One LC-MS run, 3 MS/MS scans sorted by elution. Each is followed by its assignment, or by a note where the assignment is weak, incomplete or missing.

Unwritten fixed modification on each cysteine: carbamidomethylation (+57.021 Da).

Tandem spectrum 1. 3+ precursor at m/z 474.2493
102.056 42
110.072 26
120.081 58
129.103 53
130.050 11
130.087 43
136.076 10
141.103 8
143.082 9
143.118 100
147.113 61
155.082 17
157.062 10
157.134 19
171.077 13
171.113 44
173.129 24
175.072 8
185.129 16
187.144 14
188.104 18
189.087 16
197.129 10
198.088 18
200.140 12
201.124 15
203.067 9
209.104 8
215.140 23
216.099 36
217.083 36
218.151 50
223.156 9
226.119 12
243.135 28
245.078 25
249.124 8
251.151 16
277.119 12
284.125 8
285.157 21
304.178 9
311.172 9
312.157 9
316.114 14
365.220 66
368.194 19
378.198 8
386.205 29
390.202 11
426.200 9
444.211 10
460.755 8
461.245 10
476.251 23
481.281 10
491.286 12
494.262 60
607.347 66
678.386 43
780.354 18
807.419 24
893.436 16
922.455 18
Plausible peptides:
1. AVNTLN[Deamidated]EALEFAK 90%
Monoisotopic mass: 1419.7246 Da | Protein: Carbamoyl-phosphate synthase [ammonia], mitochondrial (CPS1, P31327)
Identified fragments: E immonium at 102.056, F immonium at 120.081, y1-H2O at 129.103, y1-NH3 at 130.087, a2 at 143.118, y1 at 147.113, internal-AL-CO at 157.134, b2 at 171.113, internal-AL at 185.129, internal-TL-CO at 187.144, internal-NT-CO at 188.104, internal-TL-H2O at 197.129, internal-NT-H2O at 198.088, y2-H2O at 200.140, y2-NH3 at 201.124, internal-TL at 215.140, internal-NT at 216.099, internal-N[Deamidated]E-CO at 217.083, y2 at 218.151, internal-LE at 243.135, internal-N[Deamidated]E at 245.078, internal-EF-CO at 249.124, internal-EF at 277.119, b3 at 285.157, y5²⁺ at 304.178, internal-N[Deamidated]EA at 316.114, y3 at 365.220, b4-H2O at 368.194, b4 at 386.205, internal-LEF at 390.202, internal-NTLN[Deamidated] at 444.211, y4-H2O at 476.251, b5-H2O at 481.281, y4 at 494.262, y5 at 607.347, y6 at 678.386, y8 at 922.455

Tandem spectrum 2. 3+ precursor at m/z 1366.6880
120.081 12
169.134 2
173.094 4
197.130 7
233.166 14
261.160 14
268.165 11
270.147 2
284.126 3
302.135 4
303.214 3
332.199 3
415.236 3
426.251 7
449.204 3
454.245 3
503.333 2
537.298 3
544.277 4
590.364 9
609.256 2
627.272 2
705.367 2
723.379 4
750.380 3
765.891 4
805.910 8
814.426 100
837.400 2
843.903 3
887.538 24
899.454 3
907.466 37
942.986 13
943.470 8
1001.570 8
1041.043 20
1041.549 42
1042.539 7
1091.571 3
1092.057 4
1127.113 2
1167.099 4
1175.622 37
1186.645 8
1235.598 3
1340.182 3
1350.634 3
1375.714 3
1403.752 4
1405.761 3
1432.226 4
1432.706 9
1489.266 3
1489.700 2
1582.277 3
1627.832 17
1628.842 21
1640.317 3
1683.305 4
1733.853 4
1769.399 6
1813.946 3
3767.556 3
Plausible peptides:
1. LFATEATSDWLN[Deamidated]ANNVPATPVAWPSQEGQNPSLSSIRK 60%
2. LFATEATSDWLNANN[Deamidated]VPATPVAWPSQEGQNPSLSSIRK 15%
3. LFATEATSDWLNAN[Deamidated]NVPATPVAWPSQEGQNPSLSSIRK 10%
The peaks do not settle the modification site.
Protein: Carbamoyl-phosphate synthase [ammonia], mitochondrial (CPS1, P31327)
Identified fragments, assuming the first: F immonium at 120.081, internal-VP-CO at 169.134, internal-AT at 173.094, internal-VP at 197.130, a2 at 233.166, b2 at 261.160, internal-VPA at 268.165, internal-PAT at 270.147, internal-ATE-H2O at 284.126, internal-ATE at 302.135, y2 at 303.214, b3 at 332.199, b4-H2O at 415.236, internal-FATE at 449.204, internal-PVAW at 454.245, y4 at 503.333, b5-H2O at 544.277, y5 at 590.364, internal-PSQEGQ at 627.272, y14²⁺ at 765.891, y15-NH3²⁺ at 805.910, y15²⁺ at 814.426, y8 at 887.538, y16²⁺ at 907.466, y17²⁺ at 942.986, y9 at 1001.570, y19²⁺ at 1041.043, y19²⁺ M+1 at 1041.549, y20²⁺ at 1091.571, y22-NH3²⁺ at 1167.099, y22²⁺ at 1175.622, y11 at 1186.645, b11 at 1235.598, b12 at 1350.634, y27²⁺ at 1432.226, y15 at 1627.832, y15 M+1 at 1628.842, y16 at 1813.946

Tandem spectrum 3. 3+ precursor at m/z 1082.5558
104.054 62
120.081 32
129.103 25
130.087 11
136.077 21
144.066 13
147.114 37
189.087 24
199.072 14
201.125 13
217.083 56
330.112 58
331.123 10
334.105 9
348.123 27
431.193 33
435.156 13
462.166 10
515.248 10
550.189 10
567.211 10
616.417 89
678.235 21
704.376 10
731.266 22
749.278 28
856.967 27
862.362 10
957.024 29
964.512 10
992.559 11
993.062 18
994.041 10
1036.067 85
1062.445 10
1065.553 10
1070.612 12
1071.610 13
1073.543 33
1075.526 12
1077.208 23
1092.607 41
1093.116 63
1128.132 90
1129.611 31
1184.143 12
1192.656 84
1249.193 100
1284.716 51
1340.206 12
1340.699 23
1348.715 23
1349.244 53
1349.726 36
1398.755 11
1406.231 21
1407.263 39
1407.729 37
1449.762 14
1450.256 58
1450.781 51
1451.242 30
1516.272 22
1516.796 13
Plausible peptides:
1. DTMSDQALEALSASLGTRQAEPELDLRSIK 99%
Monoisotopic mass: 3244.6245 Da | Protein: Calpastatin (CAST, P20810)
Identified fragments: M immonium at 104.054, y1-H2O at 129.103, y1-NH3 at 130.087, y1 at 147.114, a2 at 189.087, b2-H2O at 199.072, internal-LS at 201.125, b2 at 217.083, b3-H2O at 330.112, internal-MSD at 334.105, b3 at 348.123, b4 at 435.156, internal-MSDQ at 462.166, b5 at 550.189, y5 at 616.417, b6 at 678.235, b7-H2O at 731.266, b7 at 749.278, y15²⁺ at 856.967, b8 at 862.362, y17²⁺ at 957.024, y18²⁺ at 992.559, y18²⁺ M+1 at 993.062, y19²⁺ at 1036.067, b10 at 1062.445, y9 at 1070.612, y9 M+1 at 1071.610, y20²⁺ at 1092.607, y20²⁺ M+1 at 1093.116, y21²⁺ at 1128.132, y22-NH3²⁺ at 1184.143, y22²⁺ at 1192.656, y23²⁺ at 1249.193, y24²⁺ at 1284.716, y25-NH3²⁺ at 1340.206, y25-NH3²⁺ M+1 at 1340.699, y25²⁺ at 1348.715, y12 at 1398.755, y26²⁺ at 1406.231, y27²⁺ at 1449.762

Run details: The analysed material came from Homo sapiens. Experimental condition: method: Q Exactive, LC-MS/MS. The proteins were cleaved with trypsin. Fragmentation technique: HCD.